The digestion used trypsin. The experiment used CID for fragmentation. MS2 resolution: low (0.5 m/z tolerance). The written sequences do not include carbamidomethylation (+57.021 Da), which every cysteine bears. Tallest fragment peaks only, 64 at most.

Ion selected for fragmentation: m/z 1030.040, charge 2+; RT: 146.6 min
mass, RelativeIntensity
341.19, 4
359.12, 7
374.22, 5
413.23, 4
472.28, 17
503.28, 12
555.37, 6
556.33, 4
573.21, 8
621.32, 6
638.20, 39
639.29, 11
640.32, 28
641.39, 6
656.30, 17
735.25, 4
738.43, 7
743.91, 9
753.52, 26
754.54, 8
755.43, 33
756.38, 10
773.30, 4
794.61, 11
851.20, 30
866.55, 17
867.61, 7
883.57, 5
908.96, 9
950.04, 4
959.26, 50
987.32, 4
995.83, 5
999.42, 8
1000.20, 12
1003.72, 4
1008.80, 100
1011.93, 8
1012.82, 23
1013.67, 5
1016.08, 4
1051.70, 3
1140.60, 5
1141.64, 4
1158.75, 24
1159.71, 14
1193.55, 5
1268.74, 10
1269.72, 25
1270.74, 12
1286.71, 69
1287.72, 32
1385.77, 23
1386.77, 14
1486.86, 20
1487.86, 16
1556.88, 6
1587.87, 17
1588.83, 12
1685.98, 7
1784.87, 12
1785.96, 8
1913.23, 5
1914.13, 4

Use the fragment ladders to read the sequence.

Precursor record: m/z 1030.040 | charge 2+ | neutral mass 2058.065 Da.

y series, C-terminal residue first, counted from water plus a proton (19.018):
y? 374.22: +355.20 = an unread stretch
y? 503.28: +129.06 = E
y? 640.32: +137.04 = H
y? 753.52: +113.20 = L/I
y? 866.55: +113.03 = L/I
y? 1158.75: +292.20 = a mass that would fit E + Y
y? 1286.71: +127.96 = K/Q
y? 1385.77: +99.06 = V
y? 1486.86: +101.09 = T
y? 1587.87: +101.01 = T
Last y ion to MH+: 471.20 = an unread stretch

The b ladder begins at 1.007 (a proton) and is read from the N-terminus:
b? 359.12: +358.11 = an unread stretch
b? 472.28: +113.16 = L/I
b? 573.21: +100.93 = T
b? 773.30: +200.09 = a mass that would fit A + E, or L/I + S, or T + V
b? 1193.55: +420.25 = an unread stretch
b? 1556.88: +363.33 = an unread stretch
b? 1685.98: +129.10 = E
b? 1784.87: +98.89 = V
MH+ less water exceeds the last b ion by 256.19, corresponding to maybe K/Q + K/Q

Combined: [358.11]LTTV(K/Q)[292.20]LLHEV[256.19]. These steps give only the mass of each gap. Mass does not tell L from I, so L stands for either.

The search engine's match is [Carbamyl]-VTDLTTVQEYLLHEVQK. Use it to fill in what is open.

[Carbamyl]-VTD accounts for the 358.11 gap (calc. 358.149).
EY accounts for the 292.20 gap (calc. 292.106).
QK accounts for the 256.19 gap (calc. 256.154).
Total: 2058.063 Da calculated, 2058.065 Da from the precursor.

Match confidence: 85%
Labelled peaks: 341.19 is b3-H2O+ | 359.12 is b3+ | 374.22 is y3+ | 472.28 is b4+ | 503.28 is y4+ | 555.37 is b5-H2O+ | 573.21 is b5+ | 640.32 is y5+ | 641.39 is y5+ 13C | 656.30 is b6-H2O+ | 743.91 is y12++ | 753.52 is y6+ | 754.54 is y6+ 13C | 755.43 is b7-H2O+ | 756.38 is b7-H2O+ 13C | 773.30 is b7+ | 794.61 is y13++ | 851.20 is y14++ | 866.55 is y7+ | 867.61 is y7+ 13C | 883.57 is b8-H2O+ | 908.96 is y15++ | 950.04 is y16-H2O++ | 959.26 is y16++ | 1140.60 is y9-H2O+ | 1158.75 is y9+ | 1159.71 is y9+ 13C | 1193.55 is b10+ | 1268.74 is y10-H2O+ | 1269.72 is y10-NH3+ | 1270.74 is y10-NH3+ 13C | 1286.71 is y10+ | 1287.72 is y10+ 13C | 1385.77 is y11+ | 1386.77 is y11+ 13C | 1486.86 is y12+ | 1487.86 is y12+ 13C | 1556.88 is b13+ | 1587.87 is y13+ | 1588.83 is y13+ 13C | 1685.98 is b14+ | 1784.87 is b15+ | 1785.96 is b15+ 13C